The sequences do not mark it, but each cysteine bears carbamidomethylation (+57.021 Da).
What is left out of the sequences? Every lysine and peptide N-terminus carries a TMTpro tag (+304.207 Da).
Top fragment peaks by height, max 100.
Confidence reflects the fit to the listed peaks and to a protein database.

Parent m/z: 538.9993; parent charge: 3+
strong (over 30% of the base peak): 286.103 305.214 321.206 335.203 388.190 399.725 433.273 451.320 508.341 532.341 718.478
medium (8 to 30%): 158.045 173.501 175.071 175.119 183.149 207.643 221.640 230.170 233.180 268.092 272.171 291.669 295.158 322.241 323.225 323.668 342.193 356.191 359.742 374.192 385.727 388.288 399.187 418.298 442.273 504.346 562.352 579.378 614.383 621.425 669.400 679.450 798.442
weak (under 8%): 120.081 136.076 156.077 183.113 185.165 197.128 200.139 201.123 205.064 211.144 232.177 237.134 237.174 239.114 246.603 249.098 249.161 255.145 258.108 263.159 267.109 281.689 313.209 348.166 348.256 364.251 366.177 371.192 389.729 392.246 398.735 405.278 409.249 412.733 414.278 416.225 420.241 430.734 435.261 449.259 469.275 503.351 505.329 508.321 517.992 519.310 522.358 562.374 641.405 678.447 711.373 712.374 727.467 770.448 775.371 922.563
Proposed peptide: QVHEVPLGK - 99%
Modified residues: only the fixed ones | Calculated monoisotopic mass: 1613.9750 Da | Precursor error: +0.6 ppm | Intensity explained: 48% | Bonds covered: 8 of 8 | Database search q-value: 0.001 | Precursor neutral mass: 1613.976 Da | Order not shown by the fragments: none
Assigned peaks: b3^2 (335.203), b2 (532.341), y1 (451.320), b4^2 (399.725), y2 (508.341), b1 (433.273), y4 (718.478), intact tag (305.214), y3 (621.425), int(PL-CO) (183.149), b3 (669.400), b4 (798.442), a2 (504.346), y4^2 (359.742), a1 (405.278), int(HE) (267.109), b5^2 (449.259), int(HE-H2O) (249.098), a4 (770.448), int(HE-CO) (239.114), a3 (641.405), int(VHE-H2O) (348.166), int(VH) (237.134), int(PL) (211.144), int(VHE) (366.177), int(VP) (197.128)

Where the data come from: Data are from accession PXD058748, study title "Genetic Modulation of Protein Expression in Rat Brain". The biological source of the sample is Rattus norvegicus. The sample: material: whole brain. The peptides result from digestion with trypsin. Measured on Orbitrap Fusion (HCD).